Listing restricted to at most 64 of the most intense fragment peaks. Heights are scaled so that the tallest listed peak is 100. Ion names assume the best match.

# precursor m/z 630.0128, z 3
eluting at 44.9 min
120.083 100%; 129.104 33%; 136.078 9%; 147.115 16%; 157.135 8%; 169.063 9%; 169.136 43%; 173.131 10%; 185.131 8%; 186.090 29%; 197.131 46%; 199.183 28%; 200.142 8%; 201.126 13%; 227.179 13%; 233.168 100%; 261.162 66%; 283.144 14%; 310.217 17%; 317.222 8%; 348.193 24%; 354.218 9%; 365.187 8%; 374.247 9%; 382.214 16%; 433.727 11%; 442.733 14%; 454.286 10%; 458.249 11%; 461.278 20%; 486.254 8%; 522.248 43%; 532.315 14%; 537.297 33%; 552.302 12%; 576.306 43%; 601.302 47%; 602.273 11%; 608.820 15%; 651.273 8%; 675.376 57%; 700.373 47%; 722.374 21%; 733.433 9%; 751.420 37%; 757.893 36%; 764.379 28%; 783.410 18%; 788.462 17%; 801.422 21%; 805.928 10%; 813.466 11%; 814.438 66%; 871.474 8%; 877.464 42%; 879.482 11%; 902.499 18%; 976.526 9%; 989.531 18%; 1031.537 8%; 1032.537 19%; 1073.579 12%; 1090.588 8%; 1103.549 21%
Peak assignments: {"imm(F)": 120.08, "y_1-H2O": 129.10, "y_1": 147.12, "a_2": 233.17, "b_2": 261.16, "y_3": 317.22, "b_3": 374.25, "y_4": 454.29, "y_13²⁺": 722.37, "y_7": 751.42, "y_14²⁺": 757.89, "y_15-NH3²⁺": 805.93, "y_15²⁺": 814.44}
Rank 1: FLLANTSDFKPAEHGIK [probable, 90%]
Modified residues: none | Monoisotopic mass: 1886.9890 Da | Mass error: +14.6 ppm | Share of listed intensity explained: 34% | Bond coverage: 7 of 16 | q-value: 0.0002 | Organism: Carnobacterium maltaromaticum
Apparently also in the isolation window: TRDIDVTTSNLVDISNK (3+, m/z 631.01): y_3 348.19, y_4 461.28, y_5 576.31, b_5 601.30, y_6 675.38, b_6 700.37, y_7 788.46, b_7 801.42, y_10 1090.59, b_10 1103.55

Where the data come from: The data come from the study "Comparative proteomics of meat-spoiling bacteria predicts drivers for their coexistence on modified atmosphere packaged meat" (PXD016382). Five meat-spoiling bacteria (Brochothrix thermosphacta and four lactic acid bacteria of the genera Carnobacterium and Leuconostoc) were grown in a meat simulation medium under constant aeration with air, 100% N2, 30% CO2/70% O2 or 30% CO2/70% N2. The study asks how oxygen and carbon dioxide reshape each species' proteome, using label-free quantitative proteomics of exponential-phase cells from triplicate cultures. The sample: material: bacterial cells; medium: meat simulation medium; time: exponential growth phase. The proteins underwent trypsin digestion. The measurements used Q Exactive HF-X as the mass spectrometer and HCD for fragmentation.